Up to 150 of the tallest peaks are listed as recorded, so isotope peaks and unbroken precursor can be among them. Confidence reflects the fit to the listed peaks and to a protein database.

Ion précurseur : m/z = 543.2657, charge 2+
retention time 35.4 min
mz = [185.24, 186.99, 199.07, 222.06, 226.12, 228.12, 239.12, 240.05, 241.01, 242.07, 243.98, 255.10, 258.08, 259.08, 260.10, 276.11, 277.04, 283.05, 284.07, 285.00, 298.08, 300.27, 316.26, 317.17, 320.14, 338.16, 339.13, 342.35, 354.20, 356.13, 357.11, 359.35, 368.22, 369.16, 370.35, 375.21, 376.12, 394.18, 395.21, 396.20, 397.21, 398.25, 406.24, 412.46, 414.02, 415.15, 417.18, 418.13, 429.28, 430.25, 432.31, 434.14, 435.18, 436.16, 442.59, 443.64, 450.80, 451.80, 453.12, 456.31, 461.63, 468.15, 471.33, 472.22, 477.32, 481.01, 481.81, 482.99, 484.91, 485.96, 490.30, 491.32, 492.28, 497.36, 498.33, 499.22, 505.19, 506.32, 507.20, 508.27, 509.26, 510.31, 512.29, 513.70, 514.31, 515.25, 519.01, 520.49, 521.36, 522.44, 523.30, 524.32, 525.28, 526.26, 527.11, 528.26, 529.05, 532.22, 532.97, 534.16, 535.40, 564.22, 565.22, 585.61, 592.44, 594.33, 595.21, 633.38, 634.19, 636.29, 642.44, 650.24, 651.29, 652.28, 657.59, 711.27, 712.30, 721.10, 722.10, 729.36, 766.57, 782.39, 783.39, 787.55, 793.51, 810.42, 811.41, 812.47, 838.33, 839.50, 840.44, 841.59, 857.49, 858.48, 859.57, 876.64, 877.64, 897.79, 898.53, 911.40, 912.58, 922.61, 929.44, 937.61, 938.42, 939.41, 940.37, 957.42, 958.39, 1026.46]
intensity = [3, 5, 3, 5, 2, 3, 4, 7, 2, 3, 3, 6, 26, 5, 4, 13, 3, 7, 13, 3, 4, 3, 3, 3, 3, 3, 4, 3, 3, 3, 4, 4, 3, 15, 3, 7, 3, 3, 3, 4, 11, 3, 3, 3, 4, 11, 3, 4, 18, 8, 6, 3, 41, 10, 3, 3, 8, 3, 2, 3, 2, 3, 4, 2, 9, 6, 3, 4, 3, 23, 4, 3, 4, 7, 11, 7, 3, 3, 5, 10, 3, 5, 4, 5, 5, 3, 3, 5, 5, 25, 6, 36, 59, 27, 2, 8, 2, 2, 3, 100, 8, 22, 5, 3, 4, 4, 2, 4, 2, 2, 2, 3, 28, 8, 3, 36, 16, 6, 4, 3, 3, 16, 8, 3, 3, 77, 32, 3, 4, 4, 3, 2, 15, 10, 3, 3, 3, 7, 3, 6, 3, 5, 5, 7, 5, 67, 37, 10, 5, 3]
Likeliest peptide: RYDEFVEK 99%
Formula: C49H72N12O16
Precursor error: -1.9 ppm
Matched intensity: 45%
Cleavages seen: 7 of 7
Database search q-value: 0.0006
Protein match: Acyl-CoA reductase-like NAD-dependent aldehyde dehydrogenase (HNR31_002933, A0A7V9Z8R0)
Location: 313-320
Residues whose order the peaks leave open: none
Explained peaks:
y2 +EK 276.11
y3 +V 375.21
y4 +F 522.44
y5 +E 651.29
y7 +YD 929.44
b2 +RY 320.14
b3 +D 435.18
b4 +E 564.22
b5 +F 711.27
b6 +V 810.42
b7 +E 939.41
y2-H2O 258.08
b3-H2O 417.18
b3-NH3 418.13
a6 782.39
precursor-H2O^2+ 534.16
b3 13C 436.16
y4 13C 523.30
b4 13C 565.22
y5 13C 652.28
b5 13C 712.30
b6 13C 811.41
b7 13C 940.37

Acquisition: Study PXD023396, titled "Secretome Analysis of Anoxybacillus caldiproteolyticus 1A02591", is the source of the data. Material from Thermaerobacillus caldiproteolyticus was analysed. Culture supernatant after 12 h at 55°C in casein medium; proteins precipitated with TCA/acetone, denatured in guanidine-HCl, reduced, alkylated, trypsin digested, ZipTip C18 desalted; LC-MS/MS on LTQ Orbitrap Elite. Recorded for this sample: strain: 1A02591; material: culture supernatant (secretome); medium: casein medium (0.3% casein, 0.2% yeast extract, artificial seawater, pH 7.5); time: 12 h growth at 55°C; extract: TCA/acetone precipitated proteins, trypsin digest; genome: JAEILW000000000. The digest was prepared with trypsin. The instrument in this experiment was LTQ Orbitrap Elite; ions were fragmented by CID. MS2 resolution: low (0.5 m/z tolerance).